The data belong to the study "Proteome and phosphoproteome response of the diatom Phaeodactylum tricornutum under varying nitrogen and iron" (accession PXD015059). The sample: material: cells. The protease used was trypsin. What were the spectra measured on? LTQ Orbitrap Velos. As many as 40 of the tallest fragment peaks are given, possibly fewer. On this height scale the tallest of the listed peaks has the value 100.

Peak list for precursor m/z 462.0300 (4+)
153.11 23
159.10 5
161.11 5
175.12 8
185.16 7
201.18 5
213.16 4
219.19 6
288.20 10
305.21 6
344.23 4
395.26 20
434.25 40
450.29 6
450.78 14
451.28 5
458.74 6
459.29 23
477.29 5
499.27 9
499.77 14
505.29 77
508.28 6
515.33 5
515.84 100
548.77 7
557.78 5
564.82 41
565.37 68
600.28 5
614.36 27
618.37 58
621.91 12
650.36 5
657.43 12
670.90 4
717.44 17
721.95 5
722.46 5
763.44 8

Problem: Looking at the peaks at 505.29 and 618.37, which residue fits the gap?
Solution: Peak-to-peak difference 113.08; matches leucine or isoleucine (L/I), residue mass 113.08.

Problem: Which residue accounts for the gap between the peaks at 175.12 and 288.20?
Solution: gap=113.08; residue=leucine or isoleucine (L/I); residue mass=113.08

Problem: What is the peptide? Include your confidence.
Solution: [iTRAQ8plex]-EALVLQK[iTRAQ8plex]S[Phospho]LR
Probability: 0.90

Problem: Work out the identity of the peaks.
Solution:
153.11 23 none
159.10 5 none
161.11 5 none
175.12 8 y1
185.16 7 int LV-CO
201.18 5 none
213.16 4 int LV
219.19 6 none
288.20 10 y2
305.21 6 intact tag
344.23 4 none
395.26 20 y4-H3PO4²⁺
434.25 40 b1
450.29 6 none
450.78 14 none
451.28 5 none
458.74 6 none
459.29 23 y5-H3PO4²⁺
477.29 5 a2
499.27 9 y5-H2O²⁺
499.77 14 y5-NH3²⁺
505.29 77 b2
508.28 6 y5²⁺
515.33 5 none
515.84 100 y6-H3PO4²⁺
548.77 7 none
557.78 5 none
564.82 41 y6²⁺
565.37 68 y7-H3PO4²⁺
600.28 5 none
614.36 27 y7²⁺
618.37 58 b3
621.91 12 y8-H3PO4²⁺
650.36 5 none
657.43 12 y9-H3PO4²⁺
670.90 4 y8²⁺
717.44 17 b4
721.95 5 none
722.46 5 none
763.44 8 none

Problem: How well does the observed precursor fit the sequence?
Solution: Expected m/z 462.0259; deviation +8.8 ppm.

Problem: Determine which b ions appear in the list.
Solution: b1, b2, b3 and b4.

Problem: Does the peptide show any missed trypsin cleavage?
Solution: missed=1; after K7.

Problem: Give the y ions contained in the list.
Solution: y1, y2, y5, y6, y7 and y8.